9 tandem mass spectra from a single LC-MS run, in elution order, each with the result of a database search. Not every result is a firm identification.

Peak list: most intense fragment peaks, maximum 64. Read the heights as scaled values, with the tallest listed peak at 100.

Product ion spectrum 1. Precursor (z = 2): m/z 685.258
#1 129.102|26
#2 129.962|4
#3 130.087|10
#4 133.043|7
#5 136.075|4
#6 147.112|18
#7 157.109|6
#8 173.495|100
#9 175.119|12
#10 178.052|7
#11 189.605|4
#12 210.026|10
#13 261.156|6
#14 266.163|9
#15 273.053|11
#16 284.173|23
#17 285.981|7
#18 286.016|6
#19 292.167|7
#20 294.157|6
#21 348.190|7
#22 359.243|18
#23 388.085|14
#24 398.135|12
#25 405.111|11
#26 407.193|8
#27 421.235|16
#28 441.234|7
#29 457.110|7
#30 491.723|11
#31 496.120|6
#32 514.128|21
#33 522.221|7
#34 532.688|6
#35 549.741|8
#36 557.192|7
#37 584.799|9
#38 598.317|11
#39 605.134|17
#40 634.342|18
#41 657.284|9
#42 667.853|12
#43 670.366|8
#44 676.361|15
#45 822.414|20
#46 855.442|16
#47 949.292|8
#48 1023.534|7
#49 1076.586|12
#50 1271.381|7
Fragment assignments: [(129.102, "y1-H2O"), (130.087, "y1-NH3"), (133.043, "imm(C(cam))"), (147.112, "y1"), (266.163, "y2-H2O"), (273.053, "b2"), (284.173, "y2"), (388.085, "b3"), (405.111, "int. EDC[+57.0215]"), (421.235, "y3"), (491.723, "y8^2"), (605.134, "b5"), (634.342, "y5"), (822.414, "y7"), (949.292, "b8")]
Candidates, best first:
* C[+39.9949]EDC[+57.0215]GMNVHHK - moderate

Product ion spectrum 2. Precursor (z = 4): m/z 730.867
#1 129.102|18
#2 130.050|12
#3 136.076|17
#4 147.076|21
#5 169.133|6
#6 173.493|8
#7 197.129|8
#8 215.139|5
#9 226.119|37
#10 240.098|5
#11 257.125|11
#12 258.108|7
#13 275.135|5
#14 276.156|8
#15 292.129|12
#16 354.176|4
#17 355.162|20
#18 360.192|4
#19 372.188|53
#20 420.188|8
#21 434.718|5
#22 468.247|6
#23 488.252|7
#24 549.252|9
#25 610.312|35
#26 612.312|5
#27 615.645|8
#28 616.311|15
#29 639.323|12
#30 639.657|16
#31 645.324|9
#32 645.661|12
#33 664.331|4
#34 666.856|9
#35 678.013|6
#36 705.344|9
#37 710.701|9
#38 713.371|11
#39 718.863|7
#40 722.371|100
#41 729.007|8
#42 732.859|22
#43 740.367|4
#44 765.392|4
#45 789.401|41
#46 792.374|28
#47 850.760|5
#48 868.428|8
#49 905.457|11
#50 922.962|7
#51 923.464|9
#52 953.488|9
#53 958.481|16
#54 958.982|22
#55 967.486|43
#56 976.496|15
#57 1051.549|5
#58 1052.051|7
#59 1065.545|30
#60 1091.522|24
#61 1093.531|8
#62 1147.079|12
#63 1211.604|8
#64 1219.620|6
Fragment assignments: [(130.050, "y1-NH3"), (136.076, "imm(Y)"), (147.076, "y1"), (169.133, "int. PV-CO"), (197.129, "int. PV"), (226.119, "int. QP"), (257.125, "y2-H2O"), (258.108, "y2-NH3"), (275.135, "y2"), (292.129, "int. YQ"), (354.176, "y3-H2O"), (355.162, "y3-NH3"), (360.192, "int. PVY"), (372.188, "y3"), (420.188, "int. YQQ"), (434.718, "b7^2"), (488.252, "int. PVYQ"), (612.312, "b5"), (616.311, "int. PVYQQ"), (645.324, "b17^3"), (645.661, "b17^3 13C"), (664.331, "b11^2"), (710.701, "b19^3"), (732.859, "b12^2"), (740.367, "b6"), (789.401, "b13^2"), (868.428, "b7"), (905.457, "y16-H2O^2"), (922.962, "b16-H2O^2"), (923.464, "b16-H2O^2 13C"), (958.481, "b17-H2O^2"), (958.982, "b17-H2O^2 13C"), (967.486, "b17^2"), (1065.545, "b19^2"), (1093.531, "b9"), (1147.079, "b20^2")]
Candidates, best first:
* RPTEQQQPQPHHIPTSAPVYQQPQQ - very strong
Backbone bonds with an ion: 13 of 24
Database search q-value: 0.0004

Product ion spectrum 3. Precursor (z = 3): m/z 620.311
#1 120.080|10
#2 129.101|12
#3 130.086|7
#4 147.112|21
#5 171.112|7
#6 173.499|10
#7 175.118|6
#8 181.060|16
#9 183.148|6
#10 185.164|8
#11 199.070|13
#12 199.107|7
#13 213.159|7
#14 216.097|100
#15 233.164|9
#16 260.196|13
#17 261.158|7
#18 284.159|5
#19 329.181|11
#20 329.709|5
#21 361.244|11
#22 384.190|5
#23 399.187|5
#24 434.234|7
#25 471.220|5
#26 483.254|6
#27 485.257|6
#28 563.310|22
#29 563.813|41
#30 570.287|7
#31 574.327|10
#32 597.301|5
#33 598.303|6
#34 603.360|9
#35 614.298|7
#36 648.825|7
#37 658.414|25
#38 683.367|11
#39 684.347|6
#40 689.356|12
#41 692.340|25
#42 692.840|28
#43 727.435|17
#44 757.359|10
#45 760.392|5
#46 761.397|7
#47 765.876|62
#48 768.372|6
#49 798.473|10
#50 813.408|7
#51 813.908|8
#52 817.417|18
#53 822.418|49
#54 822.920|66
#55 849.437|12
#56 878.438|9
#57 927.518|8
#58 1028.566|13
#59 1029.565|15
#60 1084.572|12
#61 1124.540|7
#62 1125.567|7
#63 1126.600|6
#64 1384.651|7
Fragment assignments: [(120.080, "imm(F)"), (129.101, "y1-H2O"), (130.086, "y1-NH3"), (147.112, "y1"), (171.112, "int. PT-CO"), (199.070, "b2-NH3"), (199.107, "int. PT"), (216.097, "b2"), (233.164, "int. IF-CO"), (260.196, "y2"), (261.158, "int. IF"), (329.181, "b3"), (329.709, "y6^2"), (361.244, "y3"), (598.303, "y11^2"), (614.298, "parent-H2O^3"), (648.825, "y12^2"), (658.414, "y6"), (692.340, "y13^2"), (692.840, "y13^2 13C"), (757.359, "y14-NH3^2"), (765.876, "y14^2"), (813.408, "y15-H2O^2"), (813.908, "y15-NH3^2"), (822.418, "y15^2"), (822.920, "y15^2 13C"), (1124.540, "y10")]
Candidates, best first:
* SQIFSTASDNQPTVTIK + a sodium ion in place of a proton (+21.982 Da) (site open) - strong

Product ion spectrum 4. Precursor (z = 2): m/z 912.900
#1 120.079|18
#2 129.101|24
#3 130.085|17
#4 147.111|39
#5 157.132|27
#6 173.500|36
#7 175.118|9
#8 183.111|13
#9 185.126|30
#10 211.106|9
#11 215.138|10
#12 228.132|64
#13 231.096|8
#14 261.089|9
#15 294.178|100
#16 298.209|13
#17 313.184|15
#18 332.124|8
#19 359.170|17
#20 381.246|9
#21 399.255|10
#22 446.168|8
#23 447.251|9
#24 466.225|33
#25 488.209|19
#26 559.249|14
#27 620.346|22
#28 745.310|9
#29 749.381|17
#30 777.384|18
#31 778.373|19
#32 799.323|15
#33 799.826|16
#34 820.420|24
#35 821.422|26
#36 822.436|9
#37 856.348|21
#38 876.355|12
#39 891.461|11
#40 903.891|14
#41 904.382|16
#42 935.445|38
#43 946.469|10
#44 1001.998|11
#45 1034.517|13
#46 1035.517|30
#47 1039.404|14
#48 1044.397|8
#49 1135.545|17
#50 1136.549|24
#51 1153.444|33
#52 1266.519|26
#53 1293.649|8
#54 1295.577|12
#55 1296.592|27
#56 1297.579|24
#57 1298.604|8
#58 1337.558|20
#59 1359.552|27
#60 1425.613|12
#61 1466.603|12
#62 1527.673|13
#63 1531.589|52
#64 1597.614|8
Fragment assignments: [(120.079, "imm(F)"), (129.101, "y1-H2O"), (130.085, "y1-NH3"), (147.111, "y1"), (157.132, "int. AI-CO"), (185.126, "int. AI"), (211.106, "b2-NH3"), (228.132, "b2"), (261.089, "int. ME"), (294.178, "y2"), (332.124, "int. MEA"), (359.170, "b3"), (446.168, "int. NMEA"), (466.225, "y4"), (488.209, "b4"), (559.249, "b5"), (745.310, "y7"), (799.323, "y14^2"), (799.826, "y14^2 13C"), (856.348, "y15^2"), (903.891, "parent-H2O^2"), (904.382, "parent-NH3^2"), (1039.404, "y9"), (1153.444, "y10"), (1266.519, "y11"), (1337.558, "y12"), (1359.552, "b12"), (1466.603, "y13"), (1531.589, "b14")]
Candidates, best first:
* LNMEAINYMAADGDFK, carrying a sodium ion in place of a proton (+21.982 Da) at an undetermined site - strong

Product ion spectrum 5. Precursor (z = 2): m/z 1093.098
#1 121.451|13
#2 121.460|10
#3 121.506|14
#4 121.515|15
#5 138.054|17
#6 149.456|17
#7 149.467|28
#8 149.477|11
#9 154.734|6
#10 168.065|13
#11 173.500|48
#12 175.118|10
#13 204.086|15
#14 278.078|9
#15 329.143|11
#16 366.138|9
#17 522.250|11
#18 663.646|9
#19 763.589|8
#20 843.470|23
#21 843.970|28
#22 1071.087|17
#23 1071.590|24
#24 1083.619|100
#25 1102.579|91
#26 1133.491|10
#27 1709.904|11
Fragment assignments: none made
Candidates, best first: unidentified

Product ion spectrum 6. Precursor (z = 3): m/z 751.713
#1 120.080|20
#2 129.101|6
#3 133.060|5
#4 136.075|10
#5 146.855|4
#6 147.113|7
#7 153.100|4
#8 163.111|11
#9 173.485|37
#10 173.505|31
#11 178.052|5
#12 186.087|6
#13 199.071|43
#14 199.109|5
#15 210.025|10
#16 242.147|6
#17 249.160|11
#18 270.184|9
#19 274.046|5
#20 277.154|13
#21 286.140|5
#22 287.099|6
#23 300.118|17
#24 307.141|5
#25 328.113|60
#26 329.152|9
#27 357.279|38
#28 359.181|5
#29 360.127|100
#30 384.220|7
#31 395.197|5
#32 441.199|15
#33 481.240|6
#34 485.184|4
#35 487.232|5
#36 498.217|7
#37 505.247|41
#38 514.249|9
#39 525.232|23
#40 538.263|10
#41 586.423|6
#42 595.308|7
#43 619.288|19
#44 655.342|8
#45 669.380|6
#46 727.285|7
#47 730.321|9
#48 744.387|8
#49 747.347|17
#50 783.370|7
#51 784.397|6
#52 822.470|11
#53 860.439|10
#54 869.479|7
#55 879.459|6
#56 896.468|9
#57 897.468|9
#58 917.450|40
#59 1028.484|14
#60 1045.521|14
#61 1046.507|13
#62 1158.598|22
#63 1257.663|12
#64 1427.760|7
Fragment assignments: [(129.101, "y1-H2O"), (147.113, "y1"), (186.087, "int. QG"), (199.071, "b2"), (199.109, "int. PT"), (270.184, "int. VGL"), (286.140, "int. LGD"), (287.099, "int. GDGG"), (300.118, "a3"), (307.141, "y2"), (328.113, "b3"), (441.199, "b4"), (487.232, "y4-H2O"), (498.217, "b5"), (505.247, "y4"), (514.249, "y9-H2O^2"), (619.288, "y5"), (727.285, "b8"), (730.321, "y6-NH3"), (747.347, "y6"), (860.439, "y7"), (917.450, "y8"), (1028.484, "y9-NH3"), (1045.521, "y9"), (1158.598, "y10"), (1257.663, "y11"), (1427.760, "y13")]
Candidates, best first:
* TN[-17.0265]ELGDGGVGLVLQGLQNPTC[+57.0215]K - moderate

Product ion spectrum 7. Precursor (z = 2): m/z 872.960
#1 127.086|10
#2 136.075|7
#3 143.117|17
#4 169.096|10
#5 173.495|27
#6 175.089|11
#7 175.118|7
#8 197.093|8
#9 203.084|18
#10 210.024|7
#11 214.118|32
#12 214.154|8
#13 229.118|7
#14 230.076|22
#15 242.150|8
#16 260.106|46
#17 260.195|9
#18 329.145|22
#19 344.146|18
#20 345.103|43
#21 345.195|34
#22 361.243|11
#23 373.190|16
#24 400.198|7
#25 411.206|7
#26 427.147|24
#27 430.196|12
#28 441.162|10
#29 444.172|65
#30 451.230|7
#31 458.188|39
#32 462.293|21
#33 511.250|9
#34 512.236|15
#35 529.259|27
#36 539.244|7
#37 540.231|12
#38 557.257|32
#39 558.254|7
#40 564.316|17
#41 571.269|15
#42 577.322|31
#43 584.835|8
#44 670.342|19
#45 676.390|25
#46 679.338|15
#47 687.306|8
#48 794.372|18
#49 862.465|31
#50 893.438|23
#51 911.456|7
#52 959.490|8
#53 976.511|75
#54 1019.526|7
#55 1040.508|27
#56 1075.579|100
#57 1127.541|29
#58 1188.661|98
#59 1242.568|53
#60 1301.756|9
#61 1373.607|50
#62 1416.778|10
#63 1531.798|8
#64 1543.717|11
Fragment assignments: [(197.093, "b2-NH3"), (214.118, "b2"), (229.118, "int. DI"), (230.076, "int. ND"), (260.195, "y2"), (329.145, "b3"), (344.146, "int. DDI"), (345.103, "int. NDD"), (361.243, "y3"), (400.198, "int. VNW"), (427.147, "b4-NH3"), (444.172, "b4"), (458.188, "int. NDDI"), (462.293, "y4"), (529.259, "a5"), (539.244, "b5-H2O"), (540.231, "b5-NH3"), (557.257, "b5"), (577.322, "y5"), (670.342, "b6"), (676.390, "y6"), (862.465, "y7"), (959.490, "y8-NH3"), (976.511, "y8"), (1075.579, "y9"), (1188.661, "y10"), (1301.756, "y11"), (1416.778, "y12"), (1531.798, "y13")]
Candidates, best first:
* VNDDIIVNWVN[+0.9840]TTLK - very strong
Backbone bonds with an ion: 12 of 14
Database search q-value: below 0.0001

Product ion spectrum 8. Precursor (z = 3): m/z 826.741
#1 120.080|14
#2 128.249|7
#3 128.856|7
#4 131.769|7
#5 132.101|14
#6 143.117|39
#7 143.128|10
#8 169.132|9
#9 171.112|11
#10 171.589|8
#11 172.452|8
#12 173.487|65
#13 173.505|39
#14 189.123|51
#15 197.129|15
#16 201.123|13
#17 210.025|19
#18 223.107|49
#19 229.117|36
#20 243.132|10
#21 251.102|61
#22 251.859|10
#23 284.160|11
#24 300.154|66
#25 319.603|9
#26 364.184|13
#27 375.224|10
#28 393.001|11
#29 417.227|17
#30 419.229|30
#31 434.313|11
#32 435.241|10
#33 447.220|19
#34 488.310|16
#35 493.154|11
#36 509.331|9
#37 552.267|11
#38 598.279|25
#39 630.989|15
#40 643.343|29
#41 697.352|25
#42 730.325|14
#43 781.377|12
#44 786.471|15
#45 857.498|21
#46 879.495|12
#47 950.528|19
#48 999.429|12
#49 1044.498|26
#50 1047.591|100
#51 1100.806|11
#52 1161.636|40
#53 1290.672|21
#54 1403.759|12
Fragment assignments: [(120.080, "imm(F)"), (132.101, "y1"), (171.112, "y2-H2O"), (189.123, "y2"), (201.123, "a2"), (229.117, "b2"), (284.160, "int. PVS"), (300.154, "b3"), (419.229, "a4"), (447.220, "b4"), (598.279, "int. PVSQGE"), (643.343, "b6"), (1044.498, "b10")]
Candidates, best first:
* VEAFPVSQGEVN[+0.9840]GTDC[+57.0215]LTLSAIGI - strong
Backbone bonds with an ion: 7 of 23

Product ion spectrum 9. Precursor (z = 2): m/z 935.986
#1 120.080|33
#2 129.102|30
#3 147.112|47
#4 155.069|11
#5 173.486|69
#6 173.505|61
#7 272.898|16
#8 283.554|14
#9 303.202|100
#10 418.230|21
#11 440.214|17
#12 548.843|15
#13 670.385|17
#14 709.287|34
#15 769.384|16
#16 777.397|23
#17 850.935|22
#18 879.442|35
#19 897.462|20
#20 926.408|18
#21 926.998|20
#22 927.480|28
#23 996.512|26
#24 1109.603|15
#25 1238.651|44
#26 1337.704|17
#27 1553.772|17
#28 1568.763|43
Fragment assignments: [(120.080, "imm(F)"), (129.102, "y1-H2O"), (147.112, "y1"), (303.202, "y3"), (440.214, "y4"), (769.384, "y7"), (777.397, "y14^2"), (850.935, "y15^2"), (879.442, "y16^2"), (897.462, "y8"), (927.480, "parent-NH3^2"), (996.512, "y9"), (1109.603, "y10"), (1238.651, "y11"), (1337.704, "y12"), (1553.772, "y14"), (1568.763, "b14")]
Candidates, best first:
* LGFSEVELVQMVVDGVK + a sodium ion in place of a proton (+21.982 Da) (site open) - strong

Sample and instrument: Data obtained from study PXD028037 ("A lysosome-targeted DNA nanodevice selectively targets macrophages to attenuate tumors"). The sample was sourced from Mus musculus. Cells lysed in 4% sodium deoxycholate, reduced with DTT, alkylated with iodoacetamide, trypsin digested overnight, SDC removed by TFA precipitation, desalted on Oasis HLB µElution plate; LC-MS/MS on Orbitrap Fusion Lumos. Enzyme: trypsin. For these measurements the instrument was Orbitrap Fusion Lumos and fragmentation was done by HCD.